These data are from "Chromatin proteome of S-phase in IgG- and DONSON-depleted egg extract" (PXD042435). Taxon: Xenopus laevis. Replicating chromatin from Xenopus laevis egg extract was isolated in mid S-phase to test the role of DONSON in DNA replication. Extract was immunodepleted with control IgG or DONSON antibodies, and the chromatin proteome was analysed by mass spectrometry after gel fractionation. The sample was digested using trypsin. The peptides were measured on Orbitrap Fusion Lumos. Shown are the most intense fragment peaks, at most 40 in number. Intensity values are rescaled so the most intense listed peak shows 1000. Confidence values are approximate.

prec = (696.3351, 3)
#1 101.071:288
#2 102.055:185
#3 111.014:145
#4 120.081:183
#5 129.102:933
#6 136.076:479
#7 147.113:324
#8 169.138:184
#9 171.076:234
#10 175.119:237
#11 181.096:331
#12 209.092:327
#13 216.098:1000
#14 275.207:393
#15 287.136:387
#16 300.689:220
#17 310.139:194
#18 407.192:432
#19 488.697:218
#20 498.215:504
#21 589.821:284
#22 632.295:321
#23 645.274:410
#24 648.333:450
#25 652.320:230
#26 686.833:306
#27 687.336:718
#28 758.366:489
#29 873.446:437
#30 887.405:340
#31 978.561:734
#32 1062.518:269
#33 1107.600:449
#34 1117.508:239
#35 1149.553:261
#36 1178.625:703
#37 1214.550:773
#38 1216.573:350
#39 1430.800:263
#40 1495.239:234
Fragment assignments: {"175.119": "y1", "498.215": "y3", "645.274": "y4", "758.366": "y5", "887.405": "y6", "1117.508": "y8", "1214.550": "y9", "632.295": "b6", "873.446": "b8", "209.092": "b2-NH3", "101.071": "a1", "310.139": "int. PPD", "407.192": "int. PPPD", "648.333": "int. PPPDLQ", "102.055": "imm E", "120.081": "imm F", "136.076": "imm Y"}
Match: QPPPPDLQPTEELFYC(cam)R [99%]
Precursor mass error: +0.2 ppm; Bond coverage: 8 of 16; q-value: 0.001; Protein: Bromodomain adjacent to zinc finger domain protein 1A (baz1a.L, A0A1L8FAQ0); Protein positions: 12-28